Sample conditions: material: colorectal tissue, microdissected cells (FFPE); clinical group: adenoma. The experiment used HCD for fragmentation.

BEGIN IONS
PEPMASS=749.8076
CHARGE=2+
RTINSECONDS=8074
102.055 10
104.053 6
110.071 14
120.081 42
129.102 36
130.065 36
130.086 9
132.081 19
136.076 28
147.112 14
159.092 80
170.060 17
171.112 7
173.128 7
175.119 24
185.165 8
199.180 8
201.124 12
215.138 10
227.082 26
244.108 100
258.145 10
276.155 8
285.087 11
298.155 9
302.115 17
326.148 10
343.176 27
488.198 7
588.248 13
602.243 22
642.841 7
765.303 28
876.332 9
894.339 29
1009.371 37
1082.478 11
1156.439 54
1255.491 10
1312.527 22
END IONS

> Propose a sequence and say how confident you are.
WGVFDEYNEDQP
Confidence: 99%
Other contenders: none

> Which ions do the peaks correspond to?
102.055 (Imm-E), 120.081 (Imm-F), 136.076 (Imm-Y), 159.092 (Imm-W), 244.108 (b2), 343.176 (b3), 488.198 (y4), 602.243 (y5), 765.303 (y6), 876.332 (y7-18), 894.339 (y7), 1009.371 (y8), 1156.439 (y9), 1255.491 (b10), 1312.527 (y11)